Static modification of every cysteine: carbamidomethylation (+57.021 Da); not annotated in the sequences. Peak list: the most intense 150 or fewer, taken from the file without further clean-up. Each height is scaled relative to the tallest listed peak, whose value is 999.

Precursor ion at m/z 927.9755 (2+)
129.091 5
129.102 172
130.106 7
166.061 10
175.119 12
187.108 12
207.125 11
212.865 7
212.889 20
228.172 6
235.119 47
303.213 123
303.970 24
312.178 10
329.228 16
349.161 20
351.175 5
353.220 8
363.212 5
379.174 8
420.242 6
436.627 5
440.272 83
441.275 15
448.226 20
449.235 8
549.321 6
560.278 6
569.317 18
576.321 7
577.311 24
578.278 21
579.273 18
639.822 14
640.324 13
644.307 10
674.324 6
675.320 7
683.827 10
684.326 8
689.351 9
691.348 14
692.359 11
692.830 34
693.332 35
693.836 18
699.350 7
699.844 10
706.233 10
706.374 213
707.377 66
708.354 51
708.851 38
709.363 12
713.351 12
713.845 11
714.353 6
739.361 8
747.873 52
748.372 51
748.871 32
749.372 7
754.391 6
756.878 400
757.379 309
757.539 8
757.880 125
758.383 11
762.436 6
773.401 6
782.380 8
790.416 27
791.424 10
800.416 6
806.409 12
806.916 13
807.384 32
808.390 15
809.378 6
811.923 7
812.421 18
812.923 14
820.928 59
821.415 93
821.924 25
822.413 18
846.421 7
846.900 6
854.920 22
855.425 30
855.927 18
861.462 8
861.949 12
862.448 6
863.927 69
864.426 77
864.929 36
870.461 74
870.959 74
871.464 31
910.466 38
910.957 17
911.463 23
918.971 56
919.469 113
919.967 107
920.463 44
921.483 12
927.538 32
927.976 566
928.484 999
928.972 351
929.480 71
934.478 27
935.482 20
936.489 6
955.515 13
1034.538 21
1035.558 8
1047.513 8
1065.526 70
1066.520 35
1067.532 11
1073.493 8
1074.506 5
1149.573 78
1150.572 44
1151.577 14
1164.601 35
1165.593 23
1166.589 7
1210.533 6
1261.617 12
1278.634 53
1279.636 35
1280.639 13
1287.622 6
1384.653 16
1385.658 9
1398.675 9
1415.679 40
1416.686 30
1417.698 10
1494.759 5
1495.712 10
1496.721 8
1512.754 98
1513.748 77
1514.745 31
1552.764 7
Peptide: DVKPHNVMIDHEHRK
Estimated confidence: 99%
Alternatives: none close
Backbone bonds with an ion: 13 of 14; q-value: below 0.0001
What each peak is:
928.48 precursor++ 13C
927.98 precursor++
756.88 y12++
757.38 y12++ 13C
706.37 y5
129.10 y1-H2O
757.88 y12++ 13C2
303.21 y2
919.47 precursor-NH3++
919.97 precursor-NH3++ 13C
1512.75 y12
821.42 y6
440.27 y3
1149.57 b10
1513.75 y12 13C
870.96 y14++ 13C
870.46 y14++
1065.53 y8
707.38 y5 13C
820.93 y13++
918.97 precursor-H2O++
1278.63 y10
747.87 y12-H2O++
748.37 y12-H2O++ 13C
235.12 internal PH
1150.57 b10 13C
920.46 precursor-NH3++ 13C2
1415.68 b12
1066.52 y8 13C
1279.64 y10 13C
1164.60 y9
748.87 y12-H2O++ 13C2
871.46 y14++ 13C2
1514.75 y12 13C2
1416.69 b12 13C
855.43 b14++ 13C
790.42 b7
934.48 y7
577.31 b5
854.92 b14++
1034.54 b9
349.16 internal PHN
935.48 y7 13C
822.41 y6 13C
569.32 y4
579.27 internal PHNVM
855.93 b14++ 13C2
812.42 y13-NH3++
441.28 y3 13C
1151.58 b10 13C2
639.82 y10++
812.92 y13-NH3++ 13C
691.35 b6
1280.64 y10 13C2
640.32 y10++ 13C
861.95 y14-NH3++
187.11 a2
1261.62 y10-NH3
692.36 internal PHNVMI
1067.53 y8 13C2
758.38 y12++ 13C3
207.13 internal PH-CO
1417.70 b12 13C2
699.84 y11-NH3++
791.42 b7 13C
1495.71 y12-NH3
689.35 y5-NH3
1398.68 y11-NH3
1496.72 y12-NH3 13C
861.46 y14-H2O++
1047.51 y8-H2O
699.35 y11-H2O++
811.92 y13-H2O++
130.11 y1-H2O 13C
846.42 b14-NH3++
749.37 y12-H2O++ 13C3
773.40 b7-NH3
674.32 b6-NH3
560.28 b5-NH3
936.49 y7 13C2
862.45 y14-NH3++ 13C
228.17 internal VK
351.18 internal HNV
1494.76 y12-H2O
363.21 internal KPH

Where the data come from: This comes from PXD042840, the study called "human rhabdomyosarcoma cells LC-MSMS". Sample organism: Homo sapiens. Sample details: strain: RD cell line; EV-A71 strain H; material: cells; medium: DMEM with 2% FBS; treatment: EV-A71 infection + vehicle (PBS); dose: MOI 0.01; time: 24 h. enzyme=trypsin. Which instrument and fragmentation? Q Exactive HF and HCD.